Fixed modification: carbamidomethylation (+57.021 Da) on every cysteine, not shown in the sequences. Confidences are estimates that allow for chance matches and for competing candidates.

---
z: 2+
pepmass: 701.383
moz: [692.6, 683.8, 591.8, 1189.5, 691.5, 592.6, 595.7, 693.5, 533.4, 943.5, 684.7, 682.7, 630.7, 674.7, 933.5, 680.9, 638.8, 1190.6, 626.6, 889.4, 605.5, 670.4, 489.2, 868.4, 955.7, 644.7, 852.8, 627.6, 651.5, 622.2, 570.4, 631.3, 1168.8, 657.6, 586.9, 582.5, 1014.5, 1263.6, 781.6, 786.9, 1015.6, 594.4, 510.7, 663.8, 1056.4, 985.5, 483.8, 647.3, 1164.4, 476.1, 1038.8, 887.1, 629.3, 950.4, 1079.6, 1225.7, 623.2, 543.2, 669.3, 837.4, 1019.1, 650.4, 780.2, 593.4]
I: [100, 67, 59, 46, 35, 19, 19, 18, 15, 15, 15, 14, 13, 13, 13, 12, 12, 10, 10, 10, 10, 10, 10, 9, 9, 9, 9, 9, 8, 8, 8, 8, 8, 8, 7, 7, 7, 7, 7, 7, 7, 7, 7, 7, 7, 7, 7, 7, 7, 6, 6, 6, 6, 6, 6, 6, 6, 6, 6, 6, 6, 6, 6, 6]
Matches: {"IVSNVENLGEISK": "98%"}
Calculated monoisotopic mass: 1400.7511 Da
Share of listed intensity explained: 24%
Cleavages seen: 5 of 12
Protein: glycerol kinase (KP509_38G065200, A0A8T2Q4K6)
Location: 229-241
Species: Ceratopteris richardii
Measured neutral mass: 1400.751 Da
Order not fixed by the main ion series: S3-V5, E6-L8, E10-K13
Explained peaks: 476.1 (y4+), 533.4 (y5+), 889.4 (y8+), 1189.5 (y11+), 644.7 (y12++), 629.3 (y6-NH3+), 692.6 (p-H2O++), 1190.6 (y11+ M+1)

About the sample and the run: The sample under study is from Ceratopteris richardii. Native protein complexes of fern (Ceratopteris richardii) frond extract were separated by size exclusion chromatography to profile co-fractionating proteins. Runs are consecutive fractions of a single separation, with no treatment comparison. Sample details: run type: fraction series; material: frond extract; extract: native extract, size exclusion chromatography. The enzyme used for digestion was trypsin. The instrument was Orbitrap Fusion. Expect fragment mass errors of up to 0.5 m/z.